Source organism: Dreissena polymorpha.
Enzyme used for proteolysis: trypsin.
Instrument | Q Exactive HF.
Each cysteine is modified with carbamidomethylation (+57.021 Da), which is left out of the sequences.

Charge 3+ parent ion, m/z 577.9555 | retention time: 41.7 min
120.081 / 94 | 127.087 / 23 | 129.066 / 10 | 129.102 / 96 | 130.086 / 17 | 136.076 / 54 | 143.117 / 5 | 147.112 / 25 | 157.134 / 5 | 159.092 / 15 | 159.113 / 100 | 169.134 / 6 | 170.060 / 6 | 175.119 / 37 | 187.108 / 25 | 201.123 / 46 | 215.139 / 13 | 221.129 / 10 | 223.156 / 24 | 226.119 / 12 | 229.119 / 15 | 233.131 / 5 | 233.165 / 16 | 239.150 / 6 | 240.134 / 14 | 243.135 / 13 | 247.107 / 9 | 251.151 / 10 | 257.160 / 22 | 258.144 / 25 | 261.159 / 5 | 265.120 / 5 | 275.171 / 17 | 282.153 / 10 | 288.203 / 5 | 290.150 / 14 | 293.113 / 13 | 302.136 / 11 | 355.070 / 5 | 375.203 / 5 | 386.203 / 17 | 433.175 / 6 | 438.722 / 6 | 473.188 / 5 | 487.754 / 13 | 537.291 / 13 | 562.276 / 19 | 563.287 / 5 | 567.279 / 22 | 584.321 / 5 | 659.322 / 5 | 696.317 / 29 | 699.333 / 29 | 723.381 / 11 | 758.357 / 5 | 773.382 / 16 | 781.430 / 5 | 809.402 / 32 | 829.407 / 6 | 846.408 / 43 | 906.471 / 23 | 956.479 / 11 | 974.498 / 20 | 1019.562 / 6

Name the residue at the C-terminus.
R (arginine).

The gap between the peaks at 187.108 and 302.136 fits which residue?
They sit 115.028 apart, and that matches aspartate (D) (residue mass 115.027).

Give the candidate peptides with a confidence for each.
SVDLEDVKFHQCVR
Probability correct: 0.99
Alternatives: none

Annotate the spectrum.
120.081 -> immonium F, 159.113 -> a2, 175.119 -> y1, 187.108 -> b2, 257.160 -> y2-NH3, 302.136 -> b3, 473.188 -> int DLED, 487.754 -> y7++, 537.291 -> y8++, 562.276 -> y4, 659.322 -> y10++, 699.333 -> y5, 758.357 -> b7, 773.382 -> y12++, 846.408 -> y6, 974.498 -> y7